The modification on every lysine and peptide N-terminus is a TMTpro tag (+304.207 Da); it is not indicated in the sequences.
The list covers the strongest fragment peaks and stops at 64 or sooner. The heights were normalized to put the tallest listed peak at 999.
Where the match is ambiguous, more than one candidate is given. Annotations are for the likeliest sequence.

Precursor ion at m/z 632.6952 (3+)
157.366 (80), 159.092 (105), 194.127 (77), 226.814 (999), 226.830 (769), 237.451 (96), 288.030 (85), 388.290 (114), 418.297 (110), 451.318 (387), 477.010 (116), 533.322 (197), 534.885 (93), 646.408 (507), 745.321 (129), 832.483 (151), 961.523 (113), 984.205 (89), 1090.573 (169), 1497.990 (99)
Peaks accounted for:
Imm-W: 159.092
y1: 451.318
b2: 533.322
b3: 646.408
b4: 832.483
b5: 961.523
b6: 1090.573
Best candidate: DLLWEELNQK
Posterior probability: 0.98
Molecular formula: C74[13C]14H140N16[15N]4O25
Mass error: -0.6 ppm
Matched intensity: 36%
Backbone bonds with an ion: 6 of 9
Species: Bdellovibrio bacteriovorus

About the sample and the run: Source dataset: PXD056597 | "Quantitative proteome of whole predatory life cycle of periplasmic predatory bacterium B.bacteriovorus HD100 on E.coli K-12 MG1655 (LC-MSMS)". This one is from Bdellovibrio bacteriovorus HD100. Sample details: strain: HD100 and K-12 MG1655; material: cell pellet; genotype: wild type; medium: Ca/HEPES buffer. Proteins were proteolysed with trypsin. Instrument used: Orbitrap Fusion Lumos.